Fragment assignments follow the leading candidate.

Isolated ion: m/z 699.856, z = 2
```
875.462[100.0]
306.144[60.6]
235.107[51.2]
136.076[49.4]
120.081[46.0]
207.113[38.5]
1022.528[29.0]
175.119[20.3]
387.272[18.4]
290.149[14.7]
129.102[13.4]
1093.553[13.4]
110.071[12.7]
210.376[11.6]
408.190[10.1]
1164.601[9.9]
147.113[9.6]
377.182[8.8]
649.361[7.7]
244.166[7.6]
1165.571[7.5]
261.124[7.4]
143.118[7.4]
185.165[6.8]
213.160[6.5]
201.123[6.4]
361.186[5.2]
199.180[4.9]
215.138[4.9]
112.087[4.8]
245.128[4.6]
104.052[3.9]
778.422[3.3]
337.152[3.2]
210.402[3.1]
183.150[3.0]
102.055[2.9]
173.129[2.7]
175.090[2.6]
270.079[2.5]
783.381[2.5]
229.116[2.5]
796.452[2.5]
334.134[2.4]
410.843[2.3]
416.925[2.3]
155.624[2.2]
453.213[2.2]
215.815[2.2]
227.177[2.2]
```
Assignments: y1 at 175.12, y3 at 387.27, y5 at 649.36, y7 at 875.46, y8 at 1022.53, y10 at 1164.60, b2 at 235.11, b3 at 306.14, b4 at 377.18, a2 at 207.11, internal LV-CO at 185.17, internal DL-CO at 201.12, internal LV at 213.16, internal DL at 229.12, internal FP at 245.13, internal AAF at 290.15, internal YAAF at 453.21, immonium E at 102.06, immonium R-NH3 at 112.09, immonium F at 120.08, immonium Y at 136.08
Top hit: AYAAFPEFDLVR
Match probability: 0.99
Elemental formula: C67H95N15O18 | Monoisotopic mass: 1397.6980 Da | Explained intensity: 76% | Cleavages seen: 7 of 11 | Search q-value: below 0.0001 | Protein: Putative phosphatase YkrA (ykrA, Q45494) | Position in protein: 157-168 | Organism: Bacillus subtilis

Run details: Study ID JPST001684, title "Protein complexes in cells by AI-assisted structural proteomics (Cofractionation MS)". Sample species: Bacillus subtilis subsp. subtilis str. 168. Conditions of this sample: strain: 168. Protease for the digest: trypsin. Acquired on Q Exactive.